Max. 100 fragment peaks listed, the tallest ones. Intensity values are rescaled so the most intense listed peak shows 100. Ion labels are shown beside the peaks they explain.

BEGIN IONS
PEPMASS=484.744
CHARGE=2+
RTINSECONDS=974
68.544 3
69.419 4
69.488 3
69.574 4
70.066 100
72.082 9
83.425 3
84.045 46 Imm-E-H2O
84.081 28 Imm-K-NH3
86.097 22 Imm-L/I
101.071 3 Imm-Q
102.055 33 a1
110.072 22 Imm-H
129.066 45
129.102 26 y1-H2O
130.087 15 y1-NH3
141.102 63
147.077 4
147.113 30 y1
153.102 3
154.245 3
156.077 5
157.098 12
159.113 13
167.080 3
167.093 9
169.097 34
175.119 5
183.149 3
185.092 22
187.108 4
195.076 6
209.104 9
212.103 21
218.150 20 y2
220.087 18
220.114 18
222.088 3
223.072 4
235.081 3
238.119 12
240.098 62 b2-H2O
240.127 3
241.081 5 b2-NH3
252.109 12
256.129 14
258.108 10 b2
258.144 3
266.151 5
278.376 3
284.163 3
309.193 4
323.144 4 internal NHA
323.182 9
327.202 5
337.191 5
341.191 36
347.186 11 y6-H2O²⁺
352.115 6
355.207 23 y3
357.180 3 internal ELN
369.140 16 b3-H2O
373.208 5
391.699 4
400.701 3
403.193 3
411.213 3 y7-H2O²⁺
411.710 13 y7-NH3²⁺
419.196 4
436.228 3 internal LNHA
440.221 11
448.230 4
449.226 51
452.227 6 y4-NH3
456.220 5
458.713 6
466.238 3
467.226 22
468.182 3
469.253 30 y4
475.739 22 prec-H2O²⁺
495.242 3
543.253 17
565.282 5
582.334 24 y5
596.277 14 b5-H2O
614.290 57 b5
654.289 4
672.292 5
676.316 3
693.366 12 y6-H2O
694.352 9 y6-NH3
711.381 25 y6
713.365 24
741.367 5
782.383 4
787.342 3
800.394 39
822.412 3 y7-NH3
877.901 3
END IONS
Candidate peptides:
* EQELNHAK | 0.99
Modified residues: none
Matched intensity: 43%
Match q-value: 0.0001
Taxon: Drosophila melanogaster
Precursor neutral mass: 967.473 Da
Residues the ladder does not order: E1-Q2

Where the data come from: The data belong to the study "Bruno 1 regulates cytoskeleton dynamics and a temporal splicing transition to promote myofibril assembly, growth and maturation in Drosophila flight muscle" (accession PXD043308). Species of origin: Drosophila melanogaster. Sample conditions: material: flight muscle. Digested with trypsin. Precursors were fragmented using HCD; instrument: Q Exactive HF.